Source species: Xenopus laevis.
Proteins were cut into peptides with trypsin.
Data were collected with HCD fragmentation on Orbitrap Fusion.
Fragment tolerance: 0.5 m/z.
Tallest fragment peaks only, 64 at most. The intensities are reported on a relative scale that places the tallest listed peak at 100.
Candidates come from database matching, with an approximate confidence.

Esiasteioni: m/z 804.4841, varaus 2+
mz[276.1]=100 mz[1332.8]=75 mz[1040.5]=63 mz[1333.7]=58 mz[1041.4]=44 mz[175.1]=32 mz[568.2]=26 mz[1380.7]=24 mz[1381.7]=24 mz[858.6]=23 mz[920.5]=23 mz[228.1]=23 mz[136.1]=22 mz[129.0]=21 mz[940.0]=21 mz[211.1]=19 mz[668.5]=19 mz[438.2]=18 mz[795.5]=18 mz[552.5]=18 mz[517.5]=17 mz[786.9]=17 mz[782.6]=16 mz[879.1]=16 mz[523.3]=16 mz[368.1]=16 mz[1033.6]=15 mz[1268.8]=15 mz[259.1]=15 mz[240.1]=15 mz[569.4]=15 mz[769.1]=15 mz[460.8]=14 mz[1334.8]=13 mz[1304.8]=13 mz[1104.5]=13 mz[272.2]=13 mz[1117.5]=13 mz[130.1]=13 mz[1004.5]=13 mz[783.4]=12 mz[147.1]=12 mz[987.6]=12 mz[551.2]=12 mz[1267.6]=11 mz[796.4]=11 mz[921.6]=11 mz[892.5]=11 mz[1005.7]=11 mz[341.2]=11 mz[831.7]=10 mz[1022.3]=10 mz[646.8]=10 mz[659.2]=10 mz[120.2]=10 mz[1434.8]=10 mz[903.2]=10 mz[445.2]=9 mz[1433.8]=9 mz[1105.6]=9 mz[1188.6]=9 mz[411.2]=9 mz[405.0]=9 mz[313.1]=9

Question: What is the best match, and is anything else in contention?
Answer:
1. ARLGGIPVGVIAVETR | 0.99

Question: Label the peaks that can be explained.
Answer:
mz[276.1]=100 [y2] mz[1332.8]=75 [b14] mz[1040.5]=63 [y10] mz[1333.7]=58 [b14 isotope] mz[1041.4]=44 [y10 isotope] mz[175.1]=32 [y1] mz[568.2]=26 [b6] mz[1380.7]=24 [y14] mz[1381.7]=24 [y14 isotope] mz[858.6]=23 [unassigned] mz[920.5]=23 [b10] mz[228.1]=23 [b2] mz[136.1]=22 [unassigned] mz[129.0]=21 [unassigned] mz[940.0]=21 [unassigned] mz[211.1]=19 [b2-NH3] mz[668.5]=19 [unassigned] mz[438.2]=18 [b5-NH3] mz[795.5]=18 [parent-H2O++] mz[552.5]=18 [unassigned] mz[517.5]=17 [unassigned] mz[786.9]=17 [unassigned] mz[782.6]=16 [unassigned] mz[879.1]=16 [unassigned] mz[523.3]=16 [unassigned] mz[368.1]=16 [unassigned] mz[1033.6]=15 [b11] mz[1268.8]=15 [unassigned] mz[259.1]=15 [unassigned] mz[240.1]=15 [unassigned] mz[569.4]=15 [unassigned] mz[769.1]=15 [y15++] mz[460.8]=14 [b10++] mz[1334.8]=13 [unassigned] mz[1304.8]=13 [a14] mz[1104.5]=13 [b12] mz[272.2]=13 [unassigned] mz[1117.5]=13 [unassigned] mz[130.1]=13 [unassigned] mz[1004.5]=13 [unassigned] mz[783.4]=12 [unassigned] mz[147.1]=12 [unassigned] mz[987.6]=12 [unassigned] mz[551.2]=12 [unassigned] mz[1267.6]=11 [y13] mz[796.4]=11 [unassigned] mz[921.6]=11 [b10 isotope] mz[892.5]=11 [a10] mz[1005.7]=11 [unassigned] mz[341.2]=11 [b3] mz[831.7]=10 [unassigned] mz[1022.3]=10 [unassigned] mz[646.8]=10 [unassigned] mz[659.2]=10 [unassigned] mz[120.2]=10 [unassigned] mz[1434.8]=10 [b15 isotope] mz[903.2]=10 [unassigned] mz[445.2]=9 [unassigned] mz[1433.8]=9 [b15] mz[1105.6]=9 [b12 isotope] mz[1188.6]=9 [unassigned] mz[411.2]=9 [b9++] mz[405.0]=9 [y3] mz[313.1]=9 [a3]

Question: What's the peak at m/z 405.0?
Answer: mz=405.0; ion=y3; description=the last 3 residues (ETR), charge 1+

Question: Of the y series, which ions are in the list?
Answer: y1, y2, y3, y10, y13, y14 and y15.